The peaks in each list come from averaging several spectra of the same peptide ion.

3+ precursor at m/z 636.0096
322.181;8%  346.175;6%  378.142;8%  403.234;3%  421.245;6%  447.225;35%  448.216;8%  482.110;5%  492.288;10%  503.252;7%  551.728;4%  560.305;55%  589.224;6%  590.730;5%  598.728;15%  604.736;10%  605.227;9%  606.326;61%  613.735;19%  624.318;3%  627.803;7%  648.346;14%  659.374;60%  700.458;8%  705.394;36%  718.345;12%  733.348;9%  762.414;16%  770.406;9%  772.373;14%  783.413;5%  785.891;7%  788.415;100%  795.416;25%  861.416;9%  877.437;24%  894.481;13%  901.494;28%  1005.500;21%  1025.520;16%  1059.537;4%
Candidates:
1. HAIVANVGDQLEVITNGR, probability 99%
Chemical formula: C81H136N26O27 | Cleavages seen: 13 of 17 | Order not shown by the fragments: H1-I3, N16-R18
Peak assignments: b(3) 322.181 | y(3) 346.175 | b(4)-H2O 403.234 | b(4) 421.245 | y(4) 447.225 | b(5) 492.288 | b(10)++ 503.252 | y(5) 560.305 | b(6) 606.326 | b(12)++ 624.318 | y(6) 659.374 | b(7) 705.394 | b(8) 762.414 | y(7)-H2O 770.406 | y(7) 788.415 | b(9) 877.437 | y(8) 901.494 | b(10) 1005.500

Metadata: The sample material stems from Zea mays. Acquired with CID fragmentation.